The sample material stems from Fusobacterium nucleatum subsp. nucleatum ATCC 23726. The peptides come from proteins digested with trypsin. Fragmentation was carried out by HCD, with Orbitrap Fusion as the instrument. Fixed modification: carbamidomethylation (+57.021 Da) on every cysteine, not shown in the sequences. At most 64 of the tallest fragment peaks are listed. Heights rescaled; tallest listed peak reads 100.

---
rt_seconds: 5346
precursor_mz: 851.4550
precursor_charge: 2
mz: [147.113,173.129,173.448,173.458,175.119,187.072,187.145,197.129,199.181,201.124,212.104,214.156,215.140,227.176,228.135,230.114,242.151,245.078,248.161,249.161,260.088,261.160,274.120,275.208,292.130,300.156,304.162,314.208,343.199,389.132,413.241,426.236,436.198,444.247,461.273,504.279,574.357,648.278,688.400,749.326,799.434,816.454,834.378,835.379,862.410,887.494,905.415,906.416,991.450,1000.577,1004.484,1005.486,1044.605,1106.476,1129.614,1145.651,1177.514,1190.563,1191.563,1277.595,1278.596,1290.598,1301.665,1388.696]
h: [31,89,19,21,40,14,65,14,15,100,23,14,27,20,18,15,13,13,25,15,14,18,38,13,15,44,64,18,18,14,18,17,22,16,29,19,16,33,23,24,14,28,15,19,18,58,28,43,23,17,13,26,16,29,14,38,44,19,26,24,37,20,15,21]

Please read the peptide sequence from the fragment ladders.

The precursor ion at m/z 851.4550 carries charge 2+, so its neutral mass is 1700.895 Da.

y ladder, read from the C-terminal end, beginning with water plus a proton (19.018):
y1 147.113: +128.095 = K
y2 248.161: +101.048 = T
y4 461.273: +213.112 = a gap that may be G + R, or N + V (this step gives no order)
y5 574.357: +113.084 = L/I
y6 688.400: +114.043 = N
y7 816.454: +128.054 = Q
y8 887.494: +71.040 = A
y9 1000.577: +113.083 = L/I
y10 1129.614: +129.037 = E
y12 1301.665: +172.051 = a gap that may be D + G (this step gives no order)
y13 1388.696: +87.031 = S
Gap between the last y ion and the whole peptide (MH+): 313.21 = an unassigned stretch

b ladder, starting at 1.007 for a proton, read from the N-terminus:
b2 201.124: +200.117 = a gap that may be L/I + S, or T + V (this step gives no order)
b3 314.208: +113.084 = L/I

The steps fix [200.117 Da]LS[172.051 Da]ELAQNL[213.112 Da]TK, where a mass stands for residues that they leave open. Leu and Ile weigh the same, so both are written L.

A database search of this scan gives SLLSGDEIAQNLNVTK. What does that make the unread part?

- SL: calculated 200.116, observed 200.117
- GD: calculated 172.048, observed 172.051
- NV: calculated 213.111, observed 213.112
Calculated mass 1700.894 Da; observed 1700.895 Da.

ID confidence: 99%
Fragment matches:
147.113 → y1
173.129 → a2
201.124 → b2
248.161 → y2
260.088 → int. SGD
314.208 → b3
389.132 → int. SGDE
444.247 → y8^2+
461.273 → y4
574.357 → y5
688.400 → y6
799.434 → y7-NH3
816.454 → y7
887.494 → y8
1000.577 → y9
1129.614 → y10
1301.665 → y12
1388.696 → y13
Probably mixed in: GSFMSGQVAAMVNDER, charge 2, m/z 849.88; its peaks: y1 175.119, b3 292.130, y2 304.162, y7 834.378, y8 905.415, y9 1004.484